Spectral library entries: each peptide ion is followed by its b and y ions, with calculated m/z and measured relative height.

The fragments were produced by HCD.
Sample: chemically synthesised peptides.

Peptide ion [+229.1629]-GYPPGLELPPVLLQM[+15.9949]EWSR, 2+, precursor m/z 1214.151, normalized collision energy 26
175.1190 50 y1
287.1917 80 b1
448.2303 60 y3
450.2550 969 b2
547.3077 120 b3
577.2729 30 y4
701.3820 30 b5
814.4661 100 b6
943.5087 170 b7
989.5270 999 y17^2
1056.5928 450 b8
1071.0586 50 y18^2
1078.5350 40 y8
1153.6455 40 b9
1371.7090 240 y11
1484.7930 50 y12

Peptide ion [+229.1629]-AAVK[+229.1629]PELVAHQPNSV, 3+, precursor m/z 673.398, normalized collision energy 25
319.1612 10 y3
414.7890 50 b4^2
416.2140 539 y4
527.8367 40 b6^2
544.2725 70 y5
584.3787 30 b7^2
633.9129 80 b8^2
669.4315 190 b9^2
681.3315 30 y6
737.9609 390 b10^2
752.3686 20 y7
801.9902 999 b11^2

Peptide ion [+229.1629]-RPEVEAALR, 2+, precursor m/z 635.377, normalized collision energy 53
175.1190 999 y1
288.2030 70 y2
356.2212 50 b4^2
359.2401 40 y3
386.2713 200 b1
420.7425 340 b5^2
430.2773 220 y4
456.2610 70 b6^2
559.3198 30 y5
612.3667 110 b3
658.3882 80 y6
711.4351 60 b4
787.4308 30 y7
840.4777 130 b5
884.4836 100 y8
911.5148 40 b6

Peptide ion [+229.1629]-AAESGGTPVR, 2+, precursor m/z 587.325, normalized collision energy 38
175.1190 999 y1
301.2073 260 b1
371.2401 130 y3
372.2444 190 b2
501.2870 300 b3
586.3307 130 y6
588.3190 190 b4
673.3628 240 y7
702.3620 250 b6
803.4097 719 b7
873.4424 280 y9
999.5308 220 b9

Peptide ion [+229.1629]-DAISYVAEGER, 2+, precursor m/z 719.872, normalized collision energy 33
175.1190 849 y1
304.1616 30 y2
345.1971 849 b1
361.1830 999 y3
416.2343 659 b2
490.2256 80 y4
529.3184 559 b3
561.2627 160 y5
616.3503 440 b4
660.3311 130 y6
779.4137 729 b5
823.3945 160 y7
878.4821 619 b6
910.4265 519 y8
949.5192 410 b7
1023.5106 240 y9
1078.5618 330 b8
1094.5476 599 y10
1135.5833 80 b9
1264.6259 180 b10

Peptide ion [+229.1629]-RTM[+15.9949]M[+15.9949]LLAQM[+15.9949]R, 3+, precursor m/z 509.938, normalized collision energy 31
175.1190 809 y1
193.6393 140 b1^2
244.1631 190 b2^2
261.1287 50 y4^2
317.6808 180 b3^2
322.1544 60 y2
374.2127 30 y6^2
386.2713 40 b1
391.1985 170 b4^2
447.7406 150 b5^2
450.2129 180 y3
504.2826 769 b6^2
521.2501 999 y4
539.8011 529 b7^2
603.8304 769 b8^2
634.3341 699 y5
677.3481 190 b9^2
747.4182 280 y6
894.4739 60 b5

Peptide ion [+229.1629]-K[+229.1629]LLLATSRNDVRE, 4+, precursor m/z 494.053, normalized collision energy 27
148.0604 20 y1
294.2177 30 b1^2
350.7597 30 b2^2
403.2299 390 y3
407.3018 50 b3^2
447.9709 30 b8^3
463.8438 40 b4^2
485.9852 20 b9^3
499.3623 60 b5^2
518.2569 20 y4
524.3276 999 b10^3
549.8862 30 b6^2
557.3503 30 b11^3
580.8046 30 y10^2
632.2998 20 y5
637.3466 10 y11^2
693.8886 20 y12^2

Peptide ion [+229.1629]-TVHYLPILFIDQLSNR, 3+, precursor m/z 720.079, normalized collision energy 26
175.1190 20 y1
284.1762 210 b3^2
289.1619 50 y2
365.7079 939 b4^2
376.1939 140 y3
422.2499 999 b5^2
430.2863 40 b2
470.7763 250 b6^2
489.2780 90 y4
496.7616 30 y8^2
527.3184 679 b7^2
553.3036 40 y9^2
567.3452 230 b3
583.8604 639 b8^2
617.3365 170 y5
657.3946 390 b9^2
658.3721 869 y11^2
713.9366 90 b10^2
714.9141 100 y12^2
730.4086 260 b4
732.3635 440 y6
771.4501 100 b11^2
835.4794 80 b12^2
843.4926 979 b5
845.4476 380 y7
892.0214 40 b13^2
935.5374 20 b14^2
940.5453 10 b6
992.5160 609 y8
1053.6294 40 b7
1105.6000 400 y9
1166.7135 40 b8
1218.6841 70 y10
1313.7819 10 b9
1315.7368 559 y11
1428.8209 20 y12

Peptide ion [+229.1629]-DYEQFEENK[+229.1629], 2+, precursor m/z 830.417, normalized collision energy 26
345.1971 999 b1
376.2757 440 y1
490.3187 729 y2
508.2605 420 b2
619.3613 749 y3
637.3031 989 b3
748.4039 589 y4
765.3616 709 b4
895.4723 649 y5
912.4301 509 b5
1023.5308 629 y6
1041.4727 619 b6
1152.5735 400 y7
1170.5153 629 b7
1284.5582 250 b8
1315.6367 659 y8

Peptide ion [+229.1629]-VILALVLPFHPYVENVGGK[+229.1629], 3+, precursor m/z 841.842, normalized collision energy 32
295.1972 70 y4^2
329.2386 190 b1
376.2757 430 y1
433.2972 150 y2
442.3227 230 b2
490.3187 649 y3
555.4067 180 b3
589.3871 210 y4
596.3322 410 y9^2
626.4438 470 b4
664.8616 270 y10^2
666.9339 450 b10^2
703.4300 310 y5
715.4603 80 b11^2
739.5280 919 b5
786.9222 360 y12^2
796.9919 160 b12^2
832.4726 410 y6
838.5963 989 b6
843.4643 150 y13^2
846.5261 130 b13^2
911.0474 110 b14^2
931.5410 240 y7
949.5405 50 y15^2
951.6804 819 b7
968.0689 160 b15^2
1017.6031 60 b16^2
1094.6044 130 y8
1098.1431 70 y18^2
1191.6571 999 y9
1195.8016 140 b9
1572.8372 60 y12

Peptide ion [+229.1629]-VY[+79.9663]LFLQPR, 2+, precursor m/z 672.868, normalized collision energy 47
175.1190 629 y1
272.1717 999 y2
329.2386 659 b1
400.2303 180 y3
513.3143 130 y4
572.2683 679 b2
660.3828 90 y5
685.3524 649 b3
773.4669 60 y6
832.4208 380 b4
945.5048 60 b5
1016.4965 40 y7

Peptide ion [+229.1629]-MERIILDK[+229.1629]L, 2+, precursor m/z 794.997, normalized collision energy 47
361.2107 568 b1
489.3598 827 y2
490.2533 586 b2
550.3737 34 y7^2
550.8204 86 b7^2
646.3544 517 b3
717.4708 224 y4
759.4385 86 b4
872.5225 138 b5
985.6066 138 b6
1100.6335 999 b7